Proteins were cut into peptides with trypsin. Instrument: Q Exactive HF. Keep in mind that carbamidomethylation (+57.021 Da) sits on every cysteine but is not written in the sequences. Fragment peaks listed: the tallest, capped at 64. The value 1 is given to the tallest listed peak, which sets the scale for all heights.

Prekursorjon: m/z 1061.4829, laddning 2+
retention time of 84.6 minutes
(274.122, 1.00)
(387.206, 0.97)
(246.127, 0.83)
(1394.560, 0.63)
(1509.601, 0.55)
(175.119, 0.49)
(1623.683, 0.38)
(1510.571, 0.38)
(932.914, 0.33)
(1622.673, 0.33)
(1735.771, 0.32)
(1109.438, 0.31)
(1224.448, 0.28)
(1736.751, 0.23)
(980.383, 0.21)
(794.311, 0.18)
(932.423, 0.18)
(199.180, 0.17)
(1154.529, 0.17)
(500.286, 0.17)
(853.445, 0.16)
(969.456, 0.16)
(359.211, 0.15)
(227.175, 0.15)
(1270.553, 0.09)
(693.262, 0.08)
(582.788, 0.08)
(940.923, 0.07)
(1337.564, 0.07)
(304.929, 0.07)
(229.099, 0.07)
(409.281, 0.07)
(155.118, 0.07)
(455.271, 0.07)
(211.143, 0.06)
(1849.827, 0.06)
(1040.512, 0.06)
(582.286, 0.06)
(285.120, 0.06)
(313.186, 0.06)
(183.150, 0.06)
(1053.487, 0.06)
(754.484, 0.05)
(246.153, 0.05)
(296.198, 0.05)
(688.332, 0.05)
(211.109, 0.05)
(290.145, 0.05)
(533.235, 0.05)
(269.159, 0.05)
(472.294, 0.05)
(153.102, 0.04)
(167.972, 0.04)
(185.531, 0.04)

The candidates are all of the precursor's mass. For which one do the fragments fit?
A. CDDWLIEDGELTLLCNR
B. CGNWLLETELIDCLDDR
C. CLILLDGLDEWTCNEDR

CLILLDGLDEWTCNEDR, labeled C. Matches (b and y ions) = 1 for A, 2 for B and 16 for C.

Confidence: near certain, 99%
Annotation: 175.119: y1; 199.180: internal-LI-CO; 227.175: internal-LI; 246.127: a2; 274.122: b2; 290.145: y2; 359.211: a3; 387.206: b3; 472.294: a4; 500.286: b4; 533.235: y4; 693.262: y5; 794.311: y6; 980.383: y7; 1109.438: y8; 1224.448: y9; 1337.564: y10; 1394.560: y11; 1509.601: y12; 1622.673: y13; 1623.683: y13 M+1; 1735.771: y14